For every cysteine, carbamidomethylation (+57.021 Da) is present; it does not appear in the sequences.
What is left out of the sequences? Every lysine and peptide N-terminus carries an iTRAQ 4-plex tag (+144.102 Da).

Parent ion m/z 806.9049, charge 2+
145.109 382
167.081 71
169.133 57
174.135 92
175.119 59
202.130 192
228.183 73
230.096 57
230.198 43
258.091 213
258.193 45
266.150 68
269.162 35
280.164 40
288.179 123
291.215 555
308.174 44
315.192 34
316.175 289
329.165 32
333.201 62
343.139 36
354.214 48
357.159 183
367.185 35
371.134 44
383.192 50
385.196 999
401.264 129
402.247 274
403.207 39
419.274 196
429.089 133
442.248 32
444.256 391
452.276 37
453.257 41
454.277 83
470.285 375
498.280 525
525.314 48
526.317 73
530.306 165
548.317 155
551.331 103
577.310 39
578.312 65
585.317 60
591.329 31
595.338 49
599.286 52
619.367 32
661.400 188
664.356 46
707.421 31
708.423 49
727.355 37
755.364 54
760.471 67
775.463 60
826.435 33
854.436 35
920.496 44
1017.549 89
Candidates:
  GNS[Phospho]LPCVLEQK [secure, 99%]
PTMs: phosphorylation on S3
Formula: C60[13C]6H114N17[15N]2O23PS
Theoretical neutral mass: 1611.7935 Da
Precursor error: +1.1 ppm
Protein: Dematin (DMTN, Q08495)
Taxon: Homo sapiens
Observed mass: 1611.795 Da
What each peak is: cleaved tag = 145.109, a1 = 174.135, b1 = 202.130, internal PC-CO = 230.096, internal PC = 258.091, a2 = 288.179, y1 = 291.215, b2 = 316.175, internal PCV = 357.159, b3-H3PO4 = 385.196, y2-H2O = 401.264, y2-NH3 = 402.247, y2 = 419.274, b4-H3PO4 = 498.280, y3-H2O = 530.306, y3 = 548.317, b5-H3PO4 = 595.338, internal PCVLE = 599.286, y4 = 661.400, b6-H3PO4 = 755.364, y5 = 760.471, b7-H3PO4 = 854.436, y6 = 920.496, y7 = 1017.549

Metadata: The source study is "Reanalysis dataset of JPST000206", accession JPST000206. This one is from Homo sapiens. IMAC phosphopeptide enrichment, iTRAQ labelling (metastatic 116/117, parent 114/115), SCX fractionation, reversed-phase LC-MS/MS on LTQ Orbitrap Velos with HCD or CID fragmentation. Conditions of this sample: strain: HCT116; material: cells; extract: IMAC phosphopeptide enrichment; itraq mix: metastatic clone (116, 117) and non-metastatic parent clone (114, 115). enzyme=trypsin. Spectra were acquired on LTQ Orbitrap Velos.